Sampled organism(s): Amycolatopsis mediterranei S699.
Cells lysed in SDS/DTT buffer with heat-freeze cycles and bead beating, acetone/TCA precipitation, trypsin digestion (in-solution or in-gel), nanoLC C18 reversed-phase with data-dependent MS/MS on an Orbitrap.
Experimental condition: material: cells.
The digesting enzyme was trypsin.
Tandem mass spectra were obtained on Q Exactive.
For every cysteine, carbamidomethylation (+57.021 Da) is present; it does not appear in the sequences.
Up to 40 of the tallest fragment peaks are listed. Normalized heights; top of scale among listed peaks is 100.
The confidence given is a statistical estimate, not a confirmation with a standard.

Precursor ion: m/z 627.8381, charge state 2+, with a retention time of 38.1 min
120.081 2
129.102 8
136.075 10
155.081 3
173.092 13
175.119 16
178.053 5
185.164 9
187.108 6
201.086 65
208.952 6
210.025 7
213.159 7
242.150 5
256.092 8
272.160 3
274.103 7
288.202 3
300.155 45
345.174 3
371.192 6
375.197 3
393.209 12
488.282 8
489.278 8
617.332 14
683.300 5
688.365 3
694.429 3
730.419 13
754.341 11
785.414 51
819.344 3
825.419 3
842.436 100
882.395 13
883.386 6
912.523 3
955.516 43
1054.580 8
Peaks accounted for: 175.119 (y1); 375.197 (y3); 488.282 (y4); 688.365 (y6); 785.414 (y7); 393.209 (y7(2+)); 842.436 (y8); 955.516 (y9); 1054.580 (y10); 201.086 (b2); 300.155 (b3); 825.419 (y8-NH3); 173.092 (a2); 272.160 (a3); 155.081 (internal GP); 185.164 (internal VL-CO); 213.159 (internal VL)
Peptide call: AEVLGPAEIAER, probability 99%
Formula: C54H91N15O19 | Error: +0.1 ppm | Bond coverage: 8 of 11 | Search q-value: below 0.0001 | From protein: 5'-3' exonuclease (RAM_24810, A0A9R0UA96) | Protein's organism: Amycolatopsis mediterranei | Precursor neutral mass: 1253.662 Da